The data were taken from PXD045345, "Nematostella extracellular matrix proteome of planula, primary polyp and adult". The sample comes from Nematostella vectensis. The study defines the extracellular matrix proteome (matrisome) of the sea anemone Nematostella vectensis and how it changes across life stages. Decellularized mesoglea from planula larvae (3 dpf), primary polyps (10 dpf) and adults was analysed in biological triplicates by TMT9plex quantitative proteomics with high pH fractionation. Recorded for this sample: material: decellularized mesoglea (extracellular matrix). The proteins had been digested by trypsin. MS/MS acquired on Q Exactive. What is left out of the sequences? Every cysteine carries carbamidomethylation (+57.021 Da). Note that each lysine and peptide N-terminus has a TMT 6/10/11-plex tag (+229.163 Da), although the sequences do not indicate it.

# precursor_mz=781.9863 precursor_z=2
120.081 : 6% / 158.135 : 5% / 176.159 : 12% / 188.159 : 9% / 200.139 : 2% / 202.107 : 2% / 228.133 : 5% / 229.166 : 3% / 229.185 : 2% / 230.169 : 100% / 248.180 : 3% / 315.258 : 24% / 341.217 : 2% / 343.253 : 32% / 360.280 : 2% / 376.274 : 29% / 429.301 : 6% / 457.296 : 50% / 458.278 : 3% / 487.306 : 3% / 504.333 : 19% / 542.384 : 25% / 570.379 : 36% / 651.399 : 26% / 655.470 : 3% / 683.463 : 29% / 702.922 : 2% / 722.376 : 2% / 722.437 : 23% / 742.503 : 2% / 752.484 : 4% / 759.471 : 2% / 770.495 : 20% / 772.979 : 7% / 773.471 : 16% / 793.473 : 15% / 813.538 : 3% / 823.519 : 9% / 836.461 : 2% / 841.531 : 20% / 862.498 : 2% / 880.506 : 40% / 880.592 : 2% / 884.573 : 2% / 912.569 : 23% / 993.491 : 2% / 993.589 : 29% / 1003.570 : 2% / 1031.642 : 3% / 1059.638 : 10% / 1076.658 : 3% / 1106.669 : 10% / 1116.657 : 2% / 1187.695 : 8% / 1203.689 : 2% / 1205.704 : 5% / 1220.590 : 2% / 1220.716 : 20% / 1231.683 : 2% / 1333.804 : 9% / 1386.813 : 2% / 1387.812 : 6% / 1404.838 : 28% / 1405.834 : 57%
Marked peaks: 376.27 (y1), 504.33 (y2), 651.40 (y3), 722.44 (y4), 793.47 (y5), 880.51 (y6), 993.59 (y7), 1106.67 (y8), 1220.72 (y9), 343.25 (b1), 457.30 (b2), 570.38 (b3), 683.46 (b4), 770.50 (b5), 841.53 (b6), 912.57 (b7), 1059.64 (b8), 1187.70 (b9), 487.31 (y2-NH3), 862.50 (y6-H2O), 1203.69 (y9-NH3), 752.48 (b5-H2O), 823.52 (b6-H2O), 315.26 (a1), 429.30 (a2), 542.38 (a3), 655.47 (a4), 742.50 (a5), 813.54 (a6), 884.57 (a7), 1031.64 (a8), 772.98 (p-H2O^2), 773.47 (p-NH3^2), 200.14 (int. NI-CO), 228.13 (int. NI), 341.22 (int. NIL), 120.08 (immonium F), 230.17 (intact tag)
Candidates, best first:
  LNILSAAFQK [very strong, 99%]
Modifications: only the fixed ones
Theoretical neutral mass: 1561.9598 Da
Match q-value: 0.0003
Protein: Uncharacterized protein (NEMVEDRAFT_v1g243450, A7S7W7)
Protein's organism: Nematostella vectensis